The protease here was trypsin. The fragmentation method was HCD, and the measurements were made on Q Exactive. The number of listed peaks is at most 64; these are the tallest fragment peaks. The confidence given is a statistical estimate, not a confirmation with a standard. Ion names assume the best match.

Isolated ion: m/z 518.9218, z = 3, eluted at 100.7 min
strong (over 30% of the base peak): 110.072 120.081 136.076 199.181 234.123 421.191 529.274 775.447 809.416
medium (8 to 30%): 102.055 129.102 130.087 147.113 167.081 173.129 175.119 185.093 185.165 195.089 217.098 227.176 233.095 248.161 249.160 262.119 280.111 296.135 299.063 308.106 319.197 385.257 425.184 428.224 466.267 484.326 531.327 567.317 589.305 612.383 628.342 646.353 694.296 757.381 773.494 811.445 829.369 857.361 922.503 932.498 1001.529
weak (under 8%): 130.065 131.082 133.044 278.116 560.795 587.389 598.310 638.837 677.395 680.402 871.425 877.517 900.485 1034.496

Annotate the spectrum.
102.055,a1
110.072,imm. H
120.081,imm. F
129.102,y1-H2O
130.087,y1-NH3
136.076,imm. Y
147.113,y1
233.095,a2
248.161,y2
296.135,int GHT
319.197,y3
466.267,y4
560.795,y10-H2O²⁺
567.317,y5
589.305,y11-H2O²⁺
598.310,y11²⁺
638.837,y12-H2O²⁺
680.402,y6
694.296,b7-H2O
857.361,b8-H2O
900.485,y8
1001.529,y9

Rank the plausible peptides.
EMVGHTGYLTFATK
Est. probability: 0.90

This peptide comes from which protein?
tRNA (adenine(58)-N(1))-methyltransferase catalytic subunit TRMT61A (TRMT61A, F1NZ19, Gallus gallus), residues 292 to 305.

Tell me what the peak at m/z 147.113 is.
m/z: 147.113 | Ion: y1 | Description: the last residue (K), charge 1+